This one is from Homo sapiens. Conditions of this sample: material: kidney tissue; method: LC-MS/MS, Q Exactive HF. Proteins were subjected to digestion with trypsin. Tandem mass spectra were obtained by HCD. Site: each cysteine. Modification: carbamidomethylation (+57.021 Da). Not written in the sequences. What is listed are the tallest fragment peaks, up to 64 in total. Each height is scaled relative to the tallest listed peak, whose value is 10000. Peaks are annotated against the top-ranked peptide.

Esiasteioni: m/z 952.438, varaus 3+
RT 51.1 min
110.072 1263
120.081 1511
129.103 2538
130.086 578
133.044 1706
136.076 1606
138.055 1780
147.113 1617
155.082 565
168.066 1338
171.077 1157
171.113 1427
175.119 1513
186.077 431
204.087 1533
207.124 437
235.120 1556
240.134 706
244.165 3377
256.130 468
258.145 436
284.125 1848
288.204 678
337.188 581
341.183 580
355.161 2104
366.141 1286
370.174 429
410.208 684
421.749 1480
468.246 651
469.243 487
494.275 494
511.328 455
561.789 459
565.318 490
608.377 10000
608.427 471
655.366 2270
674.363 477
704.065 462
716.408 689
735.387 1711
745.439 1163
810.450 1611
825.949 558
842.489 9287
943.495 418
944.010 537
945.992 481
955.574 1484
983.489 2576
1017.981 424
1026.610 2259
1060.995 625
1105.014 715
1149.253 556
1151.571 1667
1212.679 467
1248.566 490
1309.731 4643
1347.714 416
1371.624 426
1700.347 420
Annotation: 147.113: y1+ +K, 244.165: y2+ +P, 511.328: y5+ +PGL, 608.377: y6+ +P, 745.439: y7+ +H, 842.489: y8+ +P, 421.749: y8++, 955.574: y9+ +I, 1026.610: y10+ +A, 1212.679: y12+ +GE, 1309.731: y13+ +P, 655.366: y13++, 735.387: y14++ +C, 1060.995: y20++, 1248.566: y24++, 171.113: b2+ +LG, 258.145: b3+ +S, 129.103: y1-H2O+, 130.086: y1-NH3+, 240.134: b3-H2O+, 341.183: b4-H2O+, 155.082: int PG, 207.124: int PH-CO, 235.120: int PH, 284.125: int PGE, 355.161: int PGEA, 468.246: int PGEAI, 110.072: H immonium, 133.044: C(cam) immonium
Peptide call: LGSTSSNSSCSSTECPGEAIPHPPGLPK via the M+1 peak - highly likely, 90%
Molecular formula: C117H188N34O45S2
Theoretical neutral mass: 2853.2909 Da
From protein: Pancreatic progenitor cell differentiation and proliferation factor (PPDPF, Q9H3Y8)
Position in protein: 21-48
Order taken from the database: L1-G2, S5-S8, S9-E14, G17-E18, P24-L26